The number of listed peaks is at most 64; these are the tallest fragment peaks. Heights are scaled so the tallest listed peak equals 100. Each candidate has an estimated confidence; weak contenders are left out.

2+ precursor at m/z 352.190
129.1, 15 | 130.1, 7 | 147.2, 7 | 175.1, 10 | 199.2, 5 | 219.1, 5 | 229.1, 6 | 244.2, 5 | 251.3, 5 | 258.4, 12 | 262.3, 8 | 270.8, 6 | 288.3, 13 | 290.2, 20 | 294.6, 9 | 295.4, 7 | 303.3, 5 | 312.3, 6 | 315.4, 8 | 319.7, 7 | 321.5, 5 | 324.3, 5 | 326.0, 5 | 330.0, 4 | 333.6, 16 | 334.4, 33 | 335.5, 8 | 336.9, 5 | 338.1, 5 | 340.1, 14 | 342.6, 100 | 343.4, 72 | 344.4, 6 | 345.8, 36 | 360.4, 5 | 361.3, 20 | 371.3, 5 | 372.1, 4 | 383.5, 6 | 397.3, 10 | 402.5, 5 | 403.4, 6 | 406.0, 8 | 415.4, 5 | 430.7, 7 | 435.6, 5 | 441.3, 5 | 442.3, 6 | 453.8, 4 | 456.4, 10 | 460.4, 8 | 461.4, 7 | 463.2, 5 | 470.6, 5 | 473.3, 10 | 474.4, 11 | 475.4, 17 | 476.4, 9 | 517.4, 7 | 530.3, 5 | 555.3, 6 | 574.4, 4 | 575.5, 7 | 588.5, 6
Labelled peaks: 129.1 b2, 175.1 y1, 262.3 y2, 288.3 y5++, 361.3 y3, 460.4 y4
Possible peptides: {"AGDVVSR": "90%"}
Share of listed intensity explained: 11% | Bonds covered: 5 of 6 | Neutral mass: 702.365 Da | Order not shown by the fragments: A1-G2

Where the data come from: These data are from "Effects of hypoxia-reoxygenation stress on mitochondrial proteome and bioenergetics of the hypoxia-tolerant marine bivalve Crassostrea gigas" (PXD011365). This one is from Magallana gigas. Conditions of this sample: material: gill mitochondria. The digestion used trypsin. Fragmentation by CID. Low-resolution MS/MS; allow 0.5 m/z on fragment masses.